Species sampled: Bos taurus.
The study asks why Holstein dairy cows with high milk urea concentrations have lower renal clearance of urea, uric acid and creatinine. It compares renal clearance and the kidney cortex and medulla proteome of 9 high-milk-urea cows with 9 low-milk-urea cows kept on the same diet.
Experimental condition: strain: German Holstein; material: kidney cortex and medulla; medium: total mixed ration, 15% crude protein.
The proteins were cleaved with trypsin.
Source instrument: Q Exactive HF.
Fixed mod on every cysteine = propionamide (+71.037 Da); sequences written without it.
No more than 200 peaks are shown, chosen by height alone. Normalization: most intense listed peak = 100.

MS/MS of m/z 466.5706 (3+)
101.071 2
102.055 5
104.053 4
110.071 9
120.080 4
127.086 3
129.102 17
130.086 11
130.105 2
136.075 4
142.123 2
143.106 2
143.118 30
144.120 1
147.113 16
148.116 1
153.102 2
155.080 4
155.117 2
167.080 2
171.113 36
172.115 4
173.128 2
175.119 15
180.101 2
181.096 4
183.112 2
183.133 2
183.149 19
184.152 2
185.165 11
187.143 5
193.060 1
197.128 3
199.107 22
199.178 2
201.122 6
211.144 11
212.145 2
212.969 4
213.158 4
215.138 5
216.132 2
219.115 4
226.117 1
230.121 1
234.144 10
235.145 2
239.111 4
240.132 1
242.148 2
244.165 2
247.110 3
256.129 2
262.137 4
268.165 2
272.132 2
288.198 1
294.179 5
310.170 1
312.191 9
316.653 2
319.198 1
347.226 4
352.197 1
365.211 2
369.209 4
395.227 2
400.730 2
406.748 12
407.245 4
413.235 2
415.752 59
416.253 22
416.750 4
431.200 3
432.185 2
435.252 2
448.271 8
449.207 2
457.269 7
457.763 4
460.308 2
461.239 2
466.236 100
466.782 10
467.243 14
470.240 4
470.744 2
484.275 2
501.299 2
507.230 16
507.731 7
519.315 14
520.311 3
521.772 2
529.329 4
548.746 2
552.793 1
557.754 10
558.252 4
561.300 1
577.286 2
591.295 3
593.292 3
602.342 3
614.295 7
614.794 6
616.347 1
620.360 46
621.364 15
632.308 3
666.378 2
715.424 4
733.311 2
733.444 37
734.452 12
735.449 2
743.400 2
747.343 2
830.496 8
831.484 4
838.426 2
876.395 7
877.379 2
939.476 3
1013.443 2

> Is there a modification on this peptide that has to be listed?
Nope.

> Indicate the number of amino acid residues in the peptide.
12 residues.

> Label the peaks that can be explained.
immonium E = 102.055; immonium H = 110.071; y(1)-H2O = 129.102; y(1)-NH3 = 130.086; y(1)-H2O isotope = 130.105; a(2) = 143.118; a(2) isotope = 144.120; y(1) = 147.113; y(1) isotope = 148.116; b(2)-H2O = 153.102; b(2) = 171.113; b(2) isotope = 172.115; y(2) = 262.137; ITH internal = 352.197; y(8)^2+ = 507.230; y(8)^2+ isotope = 507.731; y(9)-H2O^2+ = 548.746; y(9)^2+ = 557.754; y(9)^2+ isotope = 558.252; y(10)^2+ = 614.295; y(10)^2+ isotope = 614.794; y(6) = 747.343; y(7) = 876.395; y(8) = 1013.443

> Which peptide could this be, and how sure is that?
GLITHEEENLDK (prob. 0.99)

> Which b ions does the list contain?
b2.